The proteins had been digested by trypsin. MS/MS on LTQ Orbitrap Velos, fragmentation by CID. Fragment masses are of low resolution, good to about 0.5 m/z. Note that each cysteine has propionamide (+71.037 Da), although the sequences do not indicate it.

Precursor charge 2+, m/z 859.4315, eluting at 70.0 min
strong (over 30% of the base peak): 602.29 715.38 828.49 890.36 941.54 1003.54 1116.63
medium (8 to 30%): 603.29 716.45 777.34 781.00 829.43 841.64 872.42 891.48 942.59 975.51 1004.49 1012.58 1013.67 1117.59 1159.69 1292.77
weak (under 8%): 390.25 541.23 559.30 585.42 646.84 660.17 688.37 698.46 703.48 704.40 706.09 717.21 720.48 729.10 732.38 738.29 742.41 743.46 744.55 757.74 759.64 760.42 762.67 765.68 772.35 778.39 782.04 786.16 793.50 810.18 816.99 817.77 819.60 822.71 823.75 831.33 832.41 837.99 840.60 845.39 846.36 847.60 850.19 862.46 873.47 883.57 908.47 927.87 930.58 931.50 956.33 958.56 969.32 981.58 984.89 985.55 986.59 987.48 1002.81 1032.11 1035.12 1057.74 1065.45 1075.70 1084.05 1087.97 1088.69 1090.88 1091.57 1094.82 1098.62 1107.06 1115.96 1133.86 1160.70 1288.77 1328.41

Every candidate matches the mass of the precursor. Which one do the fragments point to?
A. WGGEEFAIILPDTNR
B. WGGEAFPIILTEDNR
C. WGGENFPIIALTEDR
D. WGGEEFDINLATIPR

Best fit: A
Tally of matched b and y ions: 16 for A, 2 for B, 5 for C and 6 for D.

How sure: 99%
Fragment assignments: y3 at 390.25, b5-H2O at 541.23, b5 at 559.30, y5 at 602.29, y5 isotope at 603.29, b6-H2O at 688.37, y6 at 715.38, y6 isotope at 716.45, b7 at 777.34, b7 isotope at 778.39, y7 at 828.49, y7 isotope at 829.43, b8-H2O at 872.42, b8-H2O isotope at 873.47, b8 at 890.36, b8 isotope at 891.48, y8 at 941.54, y8 isotope at 942.59, a9 at 975.51, b9-H2O at 985.55, b9-H2O isotope at 986.59, b9 at 1003.54, b9 isotope at 1004.49, y9 at 1012.58, y9 isotope at 1013.67, b10-H2O at 1098.62, b10 at 1116.63, b10 isotope at 1117.59, y10 at 1159.69, y10 isotope at 1160.70, y11 at 1288.77